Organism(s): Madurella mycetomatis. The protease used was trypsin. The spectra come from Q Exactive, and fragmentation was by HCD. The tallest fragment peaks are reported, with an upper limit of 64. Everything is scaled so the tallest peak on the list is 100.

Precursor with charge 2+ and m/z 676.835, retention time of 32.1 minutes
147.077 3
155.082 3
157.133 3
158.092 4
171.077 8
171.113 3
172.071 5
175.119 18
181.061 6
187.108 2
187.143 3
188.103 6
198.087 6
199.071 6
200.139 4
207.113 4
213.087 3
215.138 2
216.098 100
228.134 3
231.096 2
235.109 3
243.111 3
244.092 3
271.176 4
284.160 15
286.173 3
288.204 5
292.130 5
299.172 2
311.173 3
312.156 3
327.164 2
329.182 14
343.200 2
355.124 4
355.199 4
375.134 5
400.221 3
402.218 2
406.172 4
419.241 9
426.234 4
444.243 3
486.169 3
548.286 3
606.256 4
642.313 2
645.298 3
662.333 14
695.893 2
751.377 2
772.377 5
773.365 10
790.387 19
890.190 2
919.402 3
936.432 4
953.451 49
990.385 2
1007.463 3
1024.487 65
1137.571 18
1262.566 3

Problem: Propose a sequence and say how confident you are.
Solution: TNIAYQNEMIR
Confidence in the match: 0.99

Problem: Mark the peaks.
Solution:
* 158.092 = y1-NH3
* 175.119 = y1
* 188.103 = a2
* 198.087 = b2-H2O
* 199.071 = b2-NH3
* 200.139 = int. NI-CO
* 207.113 = int. AY-CO
* 216.098 = b2
* 228.134 = int. NI
* 235.109 = int. AY
* 244.092 = int. NE
* 271.176 = y2-NH3
* 288.204 = y2
* 292.130 = int. YQ
* 299.172 = int. NIA
* 311.173 = b3-H2O
* 312.156 = b3-NH3
* 329.182 = b3
* 375.134 = int. NEM
* 400.221 = b4
* 402.218 = y3-NH3
* 406.172 = int. YQN
* 419.241 = y3
* 548.286 = y4
* 645.298 = y5-NH3
* 662.333 = y5
* 772.377 = y6-H2O
* 773.365 = y6-NH3
* 790.387 = y6
* 936.432 = y7-NH3
* 953.451 = y7
* 1007.463 = y8-NH3
* 1024.487 = y8
* 1137.571 = y9

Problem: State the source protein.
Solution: Eukaryotic translation initiation factor 3 subunit H (MMYC01_200896, A0A175WEG5), residues 82 to 92.